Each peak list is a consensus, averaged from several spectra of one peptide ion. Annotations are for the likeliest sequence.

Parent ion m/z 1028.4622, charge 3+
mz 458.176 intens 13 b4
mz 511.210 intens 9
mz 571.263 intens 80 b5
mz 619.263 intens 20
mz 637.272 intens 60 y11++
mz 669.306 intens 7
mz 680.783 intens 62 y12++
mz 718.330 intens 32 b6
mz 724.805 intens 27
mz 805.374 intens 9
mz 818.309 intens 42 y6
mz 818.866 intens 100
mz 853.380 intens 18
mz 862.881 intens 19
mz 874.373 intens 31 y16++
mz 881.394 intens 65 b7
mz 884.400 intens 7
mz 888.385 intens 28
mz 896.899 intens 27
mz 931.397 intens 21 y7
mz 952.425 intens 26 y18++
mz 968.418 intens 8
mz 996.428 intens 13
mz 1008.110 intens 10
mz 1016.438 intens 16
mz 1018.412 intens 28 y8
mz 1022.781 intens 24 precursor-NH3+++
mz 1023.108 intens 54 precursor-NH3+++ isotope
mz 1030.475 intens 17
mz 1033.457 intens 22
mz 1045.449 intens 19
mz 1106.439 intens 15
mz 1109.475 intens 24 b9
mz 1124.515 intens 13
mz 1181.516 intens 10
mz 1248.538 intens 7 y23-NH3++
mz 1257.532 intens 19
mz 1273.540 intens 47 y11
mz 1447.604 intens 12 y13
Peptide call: QDVDIFYNNAGVSNVSSPASSIDM(+15.99)M(+15.99)SFR
Probability correct: 0.90
Mods: oxidation on M24 and oxidation on M25
Elemental formula: C130H199N35O48S2
Bonds covered: 13 of 27

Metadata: Sample species: Zea mays. Peptides were fragmented with CID.